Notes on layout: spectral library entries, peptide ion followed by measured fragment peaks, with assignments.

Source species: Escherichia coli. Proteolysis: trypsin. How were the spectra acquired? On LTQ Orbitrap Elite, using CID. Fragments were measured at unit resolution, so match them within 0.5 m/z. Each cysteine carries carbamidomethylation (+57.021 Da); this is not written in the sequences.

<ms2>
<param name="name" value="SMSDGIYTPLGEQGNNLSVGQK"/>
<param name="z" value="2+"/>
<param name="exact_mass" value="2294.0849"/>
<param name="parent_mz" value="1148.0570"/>
<masses>332.22 397.12 411.20 414.76 443.03 460.24 461.22 489.10 501.36 504.11 518.10 561.29 563.25 573.34 591.10 609.21 631.18 637.26 656.10 682.54 709.49 736.22 737.42 745.08 745.97 819.04 827.42 837.41 855.43 860.17 861.42 902.87 916.34 917.57 1027.63 1031.58 1044.40 1047.41 1065.50 1104.43 1129.38 1130.39 1173.58 1230.46 1231.77 1251.48 1343.53 1370.48 1379.67 1423.58 1436.30 1440.59 1441.57 1541.67 1542.54 1647.60 1687.70 1688.52 1704.70 1705.89 1777.64 1778.97 1867.73 1963.67</masses>
<heights>39 24 27 29 32 24 27 28 29 25 51 29 50 74 31 34 33 27 28 29 28 121 44 73 30 89 29 62 43 28 26 26 173 39 24 32 89 25 51 25 30 91 54 119 77 50 24 27 33 77 32 1000 445 244 219 26 38 27 152 116 77 41 24 41</heights>
<annotation>"" "" "" "" "" "" "" "" "" "" "y5" "" "a6" "" "b6" "" "y6" "" "" "" "" "b7-18" "" "" "" "" "" "" "" "" "" "" "y9" "" "" "" "y10" "b10-18" "b10" "" "" "" "y11" "y12" "" "b12" "y13" "" "" "y14-17" "" "y14" "y14+i" "y15" "y15+i" "b16-17" "y16-17" "y16-17+i" "y16" "y16+i" "b17" "" "" "b19"</annotation>
</ms2>
Match probability: 0.99

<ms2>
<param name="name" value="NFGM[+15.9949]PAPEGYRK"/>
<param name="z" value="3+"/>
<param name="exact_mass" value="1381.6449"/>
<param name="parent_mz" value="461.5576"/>
<masses>146.87 156.91 157.90 169.10 171.93 172.92 174.98 175.95 182.95 187.04 200.92 202.04 215.02 216.89 220.95 225.97 226.91 229.13 233.95 234.98 244.00 244.93 248.98 261.94 262.96 271.96 277.19 288.08 289.03 291.12 293.04 303.13 314.02 319.11 337.57 357.06 362.06 364.99 375.15 382.06 382.97 409.07 416.09 417.02 418.19 425.07 426.07 427.11 428.17 432.21 443.14 444.15 445.17 450.63 452.32 553.34 561.19 561.95 610.25 639.95 674.19 679.66 723.44 749.26</masses>
<heights>75 66 212 84 81 292 530 154 80 57 219 102 48 147 189 152 115 72 1000 95 89 345 302 850 109 80 50 50 48 57 54 63 64 135 220 51 90 125 108 55 60 49 88 92 50 59 77 204 55 123 314 469 339 62 112 54 394 143 257 225 326 58 277 118</heights>
<annotation>"" "" "" "" "" "" "" "" "" "" "" "" "" "" "" "" "" "" "" "" "" "" "" "b2" "" "" "" "" "" "a3" "" "y2" "" "b3" "" "" "" "" "y6^2" "" "" "" "" "" "" "" "" "" "" "" "" "" "" "" "" "" "y10^2" "" "" "" "" "" "" "y6"</annotation>
</ms2>
Match probability: 0.99

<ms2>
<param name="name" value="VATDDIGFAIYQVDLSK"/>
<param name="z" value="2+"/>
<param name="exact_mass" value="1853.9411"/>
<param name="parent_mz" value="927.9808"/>
<masses>347.08 435.11 456.24 462.09 463.28 484.10 502.36 516.21 561.20 562.48 569.18 570.35 587.44 597.13 598.31 615.17 616.38 654.25 663.22 672.22 689.31 690.51 691.41 762.39 791.33 801.33 819.27 820.22 833.83 842.88 852.36 853.34 854.40 872.31 873.37 890.38 891.45 910.31 965.47 966.37 985.28 986.33 1003.60 1033.63 1036.45 1037.45 1148.44 1166.65 1183.56 1184.72 1223.72 1240.51 1241.61 1242.56 1295.63 1311.64 1353.57 1354.56 1377.65 1393.59 1394.72 1422.64 1603.65 1621.45</masses>
<heights>115 218 60 243 61 84 81 58 97 61 57 58 70 170 62 232 64 95 102 189 235 105 57 85 162 166 207 92 61 151 1000 352 82 129 67 218 94 94 380 309 123 76 389 58 696 364 113 62 228 107 72 840 594 151 58 75 91 96 59 95 100 65 61 67</heights>
<annotation>"y3" "" "" "y4" "y4+i" "b5-18" "" "" "y5" "" "" "" "" "b6-18" "b6-18+i" "b6" "" "b7-18" "" "b7" "y6" "y6+i" "" "" "a8" "b8-18" "b8" "b8+i" "y15-18^2" "y15^2" "y7" "y7+i" "" "b9-18" "b9-18+i" "b9" "b9+i" "" "y8" "" "" "" "b10" "" "y9" "y9+i" "b11-18" "" "y10" "y10+i" "" "y11" "y11+i" "" "" "" "y12" "y12+i" "" "b13" "b13+i" "" "b15-18" ""</annotation>
</ms2>
Match probability: 0.99

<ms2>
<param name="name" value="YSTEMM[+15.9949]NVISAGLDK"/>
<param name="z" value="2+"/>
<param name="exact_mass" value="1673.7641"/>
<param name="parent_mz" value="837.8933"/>
<masses>262.14 431.15 432.14 463.03 481.25 503.15 504.35 576.10 590.23 591.22 594.35 604.28 604.98 647.42 656.87 659.54 685.19 703.38 704.28 705.41 714.35 715.99 723.01 729.14 730.16 741.26 772.36 774.45 780.42 792.18 802.27 803.44 820.38 856.41 873.55 916.47 917.52 936.30 937.30 944.40 945.33 960.35 972.29 999.45 1005.07 1032.38 1050.43 1063.40 1064.61 1067.32 1068.43 1085.38 1086.38 1117.56 1169.49 1194.43 1195.40 1225.71 1231.23 1243.24 1316.45 1323.47 1324.52 1435.66</masses>
<heights>97 39 248 51 99 132 41 51 1000 117 51 37 41 51 56 36 36 494 198 49 45 38 68 72 65 38 42 40 35 36 120 48 82 35 87 184 43 45 39 39 59 45 110 48 41 69 38 282 129 57 84 199 52 38 44 229 100 62 38 51 38 104 45 59</heights>
<annotation>"y2" "" "y4" "b4-18" "b4" "y5" "y5+i" "" "y6" "y6+i" "" "" "" "" "" "" "y7-18" "y7" "y7+i" "" "" "" "" "" "" "b6-18" "" "" "" "" "y8" "y8+i" "" "" "" "y9" "y9+i" "" "" "" "" "" "b8" "" "" "" "" "y10" "" "b9-18" "b9-17" "b9" "b9+i" "" "" "y11" "y11+i" "" "" "" "" "y12" "y12+i" ""</annotation>
</ms2>
Match probability: 0.98